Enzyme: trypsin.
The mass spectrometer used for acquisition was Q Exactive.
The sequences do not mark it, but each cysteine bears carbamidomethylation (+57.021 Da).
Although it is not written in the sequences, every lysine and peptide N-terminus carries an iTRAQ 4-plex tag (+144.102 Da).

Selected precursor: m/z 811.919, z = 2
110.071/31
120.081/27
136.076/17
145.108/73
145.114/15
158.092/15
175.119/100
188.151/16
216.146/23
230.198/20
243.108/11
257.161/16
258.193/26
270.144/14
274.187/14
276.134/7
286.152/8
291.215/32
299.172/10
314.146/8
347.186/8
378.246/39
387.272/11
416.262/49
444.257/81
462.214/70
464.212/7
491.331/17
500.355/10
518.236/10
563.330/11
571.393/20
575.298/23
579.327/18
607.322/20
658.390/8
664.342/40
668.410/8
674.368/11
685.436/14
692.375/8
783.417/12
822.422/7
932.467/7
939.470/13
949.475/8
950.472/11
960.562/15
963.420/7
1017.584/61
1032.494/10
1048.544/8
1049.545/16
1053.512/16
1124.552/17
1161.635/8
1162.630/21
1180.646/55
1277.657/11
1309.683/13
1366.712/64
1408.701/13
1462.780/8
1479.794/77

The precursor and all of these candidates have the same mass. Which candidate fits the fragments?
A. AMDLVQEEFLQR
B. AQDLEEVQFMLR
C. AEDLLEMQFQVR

AMDLVQEEFLQR, choice A. Matched ions (b and y): 12 for A, 2 for B and 3 for C.

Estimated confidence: near certain, 99%
Annotation:
  175.119 y1
  416.262 y3
  563.330 y4
  692.375 y5
  949.475 y7
  1048.544 y8
  1161.635 y9
  216.146 b1
  347.186 b2
  462.214 b3
  575.298 b4
  674.368 b5
  158.092 y1-17
  286.152 y2-17
  188.151 a1
  120.081 immonium F
  145.108 intact tag